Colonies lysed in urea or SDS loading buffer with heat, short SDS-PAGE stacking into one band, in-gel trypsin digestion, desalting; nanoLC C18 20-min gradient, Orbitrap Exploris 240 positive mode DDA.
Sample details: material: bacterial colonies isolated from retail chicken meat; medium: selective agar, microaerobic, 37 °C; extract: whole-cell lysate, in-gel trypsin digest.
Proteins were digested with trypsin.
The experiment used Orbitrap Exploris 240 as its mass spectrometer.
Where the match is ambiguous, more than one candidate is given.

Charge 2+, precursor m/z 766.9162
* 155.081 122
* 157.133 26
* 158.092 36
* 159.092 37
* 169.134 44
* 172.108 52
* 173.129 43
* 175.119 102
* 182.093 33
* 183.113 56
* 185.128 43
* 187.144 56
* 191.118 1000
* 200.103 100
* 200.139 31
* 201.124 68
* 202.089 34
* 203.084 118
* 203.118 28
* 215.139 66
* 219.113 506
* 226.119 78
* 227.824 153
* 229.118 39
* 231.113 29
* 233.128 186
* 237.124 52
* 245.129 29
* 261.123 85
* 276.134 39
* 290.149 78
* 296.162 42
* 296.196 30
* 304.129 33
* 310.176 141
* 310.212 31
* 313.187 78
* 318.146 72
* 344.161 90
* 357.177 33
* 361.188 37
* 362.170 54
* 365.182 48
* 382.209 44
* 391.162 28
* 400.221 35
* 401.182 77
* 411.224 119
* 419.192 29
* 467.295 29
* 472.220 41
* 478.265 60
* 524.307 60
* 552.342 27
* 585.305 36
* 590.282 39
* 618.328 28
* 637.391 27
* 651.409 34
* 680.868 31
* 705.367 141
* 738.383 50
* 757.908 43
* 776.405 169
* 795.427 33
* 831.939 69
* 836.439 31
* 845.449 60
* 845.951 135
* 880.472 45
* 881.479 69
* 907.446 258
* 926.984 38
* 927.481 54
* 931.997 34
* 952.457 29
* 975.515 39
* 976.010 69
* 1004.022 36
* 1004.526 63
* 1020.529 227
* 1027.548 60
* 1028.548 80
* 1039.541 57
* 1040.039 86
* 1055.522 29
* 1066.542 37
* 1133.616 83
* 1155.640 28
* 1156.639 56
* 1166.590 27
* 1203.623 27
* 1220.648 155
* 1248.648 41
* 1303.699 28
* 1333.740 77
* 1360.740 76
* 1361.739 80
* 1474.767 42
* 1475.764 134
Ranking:
1. QALSLLMAGFTQPR [very strong]
Modified residues: none
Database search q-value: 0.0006
Marked peaks: 158.092 is y1-NH3 | 172.108 is a2 | 175.119 is y1 | 182.093 is b2-H2O | 200.103 is b2 | 276.134 is int AGF | 296.162 is b3-NH3 | 313.187 is b3 | 382.209 is b4-H2O | 400.221 is b4 | 705.367 is y6 | 757.908 is precursor-H2O^2 | 776.405 is y7 | 907.446 is y8 | 1020.529 is y9 | 1203.623 is y11-NH3 | 1220.648 is y11 | 1333.740 is y12